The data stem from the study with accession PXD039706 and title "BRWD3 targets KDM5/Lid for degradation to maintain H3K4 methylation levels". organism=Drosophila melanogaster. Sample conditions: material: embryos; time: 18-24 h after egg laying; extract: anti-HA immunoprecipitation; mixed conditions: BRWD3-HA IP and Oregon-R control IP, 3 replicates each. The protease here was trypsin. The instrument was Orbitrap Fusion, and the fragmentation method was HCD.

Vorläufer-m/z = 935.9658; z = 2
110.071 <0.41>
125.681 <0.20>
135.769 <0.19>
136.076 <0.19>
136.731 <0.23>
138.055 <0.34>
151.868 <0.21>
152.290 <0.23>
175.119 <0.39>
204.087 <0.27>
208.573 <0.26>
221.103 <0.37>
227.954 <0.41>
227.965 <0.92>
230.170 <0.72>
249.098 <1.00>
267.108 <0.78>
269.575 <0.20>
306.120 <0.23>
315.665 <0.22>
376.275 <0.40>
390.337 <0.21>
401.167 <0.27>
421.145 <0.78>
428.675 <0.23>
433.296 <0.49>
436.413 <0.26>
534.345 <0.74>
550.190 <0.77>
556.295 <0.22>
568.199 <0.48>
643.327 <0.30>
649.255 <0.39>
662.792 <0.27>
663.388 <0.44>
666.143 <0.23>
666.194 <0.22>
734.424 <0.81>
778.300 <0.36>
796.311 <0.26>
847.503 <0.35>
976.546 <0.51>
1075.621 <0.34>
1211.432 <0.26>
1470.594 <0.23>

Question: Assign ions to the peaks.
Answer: y1 at 376.275, y2 at 433.296, y3 at 534.345, y4 at 663.388, y5 at 734.424, y6 at 847.503, y7 at 976.546, y8 at 1075.621, b2 at 267.108, b5 at 568.199, b7 at 796.311, b2-H2O at 249.098, b3-H2O at 306.120, b4-H2O at 421.145, b5-H2O at 550.190, b6-H2O at 649.255, b7-H2O at 778.300, GDEV internal at 401.167, imm H at 110.071, cleaved tag at 230.170

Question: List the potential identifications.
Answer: EHGDEVEVELAETGK(tmt) [very strong, 99%]

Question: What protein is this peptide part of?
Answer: Myosin heavy chain, non-muscle (zip, Q99323), residues 100 to 114 (other genes whose proteins hold it: 3).

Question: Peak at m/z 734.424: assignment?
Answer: At m/z 734.424 the ion is y5, which denotes the last 5 residues (AETGK), charge 1+.

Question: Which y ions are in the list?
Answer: y1, y2, y3, y4, y5, y6, y7 and y8.

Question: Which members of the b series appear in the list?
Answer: b2, b5 and b7.